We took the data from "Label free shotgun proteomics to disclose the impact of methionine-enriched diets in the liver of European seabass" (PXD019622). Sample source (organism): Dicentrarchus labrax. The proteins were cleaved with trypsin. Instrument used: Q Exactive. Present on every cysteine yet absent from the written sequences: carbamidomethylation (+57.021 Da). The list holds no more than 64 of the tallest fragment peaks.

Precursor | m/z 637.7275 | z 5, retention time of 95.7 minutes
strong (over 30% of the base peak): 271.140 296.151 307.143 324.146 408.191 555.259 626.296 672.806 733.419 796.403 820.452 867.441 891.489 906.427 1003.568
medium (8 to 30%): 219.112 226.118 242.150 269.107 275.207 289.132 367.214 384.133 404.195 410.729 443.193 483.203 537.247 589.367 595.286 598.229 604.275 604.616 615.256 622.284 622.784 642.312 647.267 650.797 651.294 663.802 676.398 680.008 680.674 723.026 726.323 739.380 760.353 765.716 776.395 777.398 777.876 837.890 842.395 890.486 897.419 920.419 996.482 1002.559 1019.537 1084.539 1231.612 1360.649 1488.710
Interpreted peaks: 275.207 -> y2 +KK; 589.367 -> y5 +SNL; 676.398 -> y6 +S; 733.419 -> y7 +G; 367.214 -> y7^2; 820.452 -> y8 +S; 410.729 -> y8^2; 891.489 -> y9 +A; 269.107 -> b2 +HM; 384.133 -> b3 +D; 483.203 -> b4 +V; 598.229 -> b5 +D; 726.323 -> b6 +K; 837.890 -> b16^2; 906.427 -> b17^2 +H; 604.616 -> b17^3; 642.312 -> b18^3 +L; 680.008 -> b19^3 +I; 404.195 -> b7-18^2; 897.419 -> b17-18^2
Best candidate: HMDVDKVAFTGSTEVGHLIQQASGSSNLKK (99%)
Modifications: none
Formula: C136H222N40O46S
Mass error: +0.9 ppm
Bond coverage: 15 of 29
Observed mass: 3183.601 Da
Residues the ladder does not order: H1-M2, V7-G16, S26-L28